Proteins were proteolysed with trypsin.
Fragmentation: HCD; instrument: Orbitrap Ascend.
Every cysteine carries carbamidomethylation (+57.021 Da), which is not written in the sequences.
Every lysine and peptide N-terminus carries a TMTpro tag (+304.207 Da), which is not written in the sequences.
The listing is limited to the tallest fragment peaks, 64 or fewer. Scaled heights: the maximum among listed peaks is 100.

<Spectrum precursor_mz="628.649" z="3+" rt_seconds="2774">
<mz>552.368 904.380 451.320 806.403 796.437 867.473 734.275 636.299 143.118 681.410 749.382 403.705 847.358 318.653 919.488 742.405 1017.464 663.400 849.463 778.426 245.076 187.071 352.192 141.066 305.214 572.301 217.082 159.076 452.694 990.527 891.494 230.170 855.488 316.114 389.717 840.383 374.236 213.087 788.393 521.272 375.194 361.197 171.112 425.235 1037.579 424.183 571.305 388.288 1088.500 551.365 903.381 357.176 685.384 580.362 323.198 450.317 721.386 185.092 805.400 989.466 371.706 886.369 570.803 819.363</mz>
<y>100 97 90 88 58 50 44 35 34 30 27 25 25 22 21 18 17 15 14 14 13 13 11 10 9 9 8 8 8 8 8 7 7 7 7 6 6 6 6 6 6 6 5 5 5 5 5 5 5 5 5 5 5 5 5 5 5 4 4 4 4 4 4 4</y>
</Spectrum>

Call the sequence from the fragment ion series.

The precursor at m/z 628.649 with charge 3+ has a neutral mass of 1882.925 Da.

y series, C-terminal end first, starting from the mass of water plus a proton (19.018):
y1 451.320: +432.302 = K(+304.21)
y2 552.368: +101.048 = T
y3 681.410: +129.042 = E
y4 796.437: +115.027 = D
y5 867.473: +71.036 = A
y7 1037.579: +170.106 = a gap (could be A + V, or G + L/I, in either order)
Mass difference, last y ion to MH+: 846.35 = an unresolved gap

For the b series, read from the N-terminus and start from a proton (1.007):
b? 734.275: +733.268 = an unresolved gap
b? 847.358: +113.083 = L/I
b? 904.380: +57.022 = G
b? 1017.464: +113.084 = L/I
b? 1088.500: +71.036 = A

Partial sequence: <733.268>LGLADETK. Leu and Ile weigh the same, so both are written L.

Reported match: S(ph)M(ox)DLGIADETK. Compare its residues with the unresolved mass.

733.268 Da is (tmtpro)-S(ph)M(ox)D, whose residues add up to 733.268.
Total: 1882.924 Da calculated, 1882.925 Da from the precursor.

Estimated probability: 99%
Annotation: int. LG-28 = 143.12; int. AD-28 = 159.08; int. LG = 171.11; int. AD = 187.07; int. DE-28 = 217.08; int. DE = 245.08; whole tag = 305.21; int. ADE = 316.11; int. GIAD = 357.18; y4-18(2+) = 389.72; y5-18(2+) = 425.24; y1 = 451.32; b2-98 = 521.27; y2 = 552.37; b3-98 = 636.30; y3-18 = 663.40; y3 = 681.41; b3 = 734.28; b4-98 = 749.38; y4-18 = 778.43; y4 = 796.44; b5-98 = 806.40; a4 = 819.36; b5-64 = 840.38; b4 = 847.36; y5-18 = 849.46; y5 = 867.47; b5-18 = 886.37; b5 = 904.38; b6-98 = 919.49; a6 = 989.47; b7-98 = 990.53; b6 = 1017.46; y7 = 1037.58; b7 = 1088.50